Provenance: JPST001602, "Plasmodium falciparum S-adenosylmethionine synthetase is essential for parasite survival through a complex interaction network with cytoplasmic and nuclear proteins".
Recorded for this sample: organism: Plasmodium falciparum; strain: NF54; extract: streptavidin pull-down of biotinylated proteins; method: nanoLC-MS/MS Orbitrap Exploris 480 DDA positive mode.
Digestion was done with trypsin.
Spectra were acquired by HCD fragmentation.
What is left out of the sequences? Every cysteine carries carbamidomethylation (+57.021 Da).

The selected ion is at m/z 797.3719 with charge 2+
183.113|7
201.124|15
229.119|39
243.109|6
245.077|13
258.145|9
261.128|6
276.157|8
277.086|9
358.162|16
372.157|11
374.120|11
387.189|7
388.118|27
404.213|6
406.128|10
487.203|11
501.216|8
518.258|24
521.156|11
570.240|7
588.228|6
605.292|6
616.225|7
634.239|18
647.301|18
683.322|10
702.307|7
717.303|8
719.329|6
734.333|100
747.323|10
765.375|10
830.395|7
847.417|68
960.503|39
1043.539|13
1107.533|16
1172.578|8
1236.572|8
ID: LDEEM(+15.99)LLSENQEK, 99%
Elemental formula: C65H108N16O28S
Theoretical neutral mass: 1592.7240 Da
Precursor error: +3.3 ppm
Explained intensity: 93%
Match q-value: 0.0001
Measured neutral mass: 1592.729 Da
Matched peaks:
201.124 a2
229.119 b2
243.109 NQ internal
245.077 DE internal
258.145 y2-H2O
261.128 M(+15.99)L internal
276.157 y2
277.086 EM(+15.99) internal
358.162 b3
374.120 DEE internal
387.189 y3-NH3
388.118 EEM(+15.99)-H2O internal
404.213 y3
406.128 EEM(+15.99) internal
487.203 b4
518.258 y4
521.156 DEEM(+15.99) internal
570.240 b5-CH4SO
616.225 b5-H2O
634.239 b5
647.301 y5
683.322 b6-CH4SO
717.303 y6-NH3
719.329 a6
734.333 y6
747.323 b6
765.375 precursor-CH4SO^2+
830.395 y7-NH3
847.417 y7
960.503 y8
1043.539 y9-CH4SO
1107.533 y9
1172.578 y10-CH4SO
1236.572 y10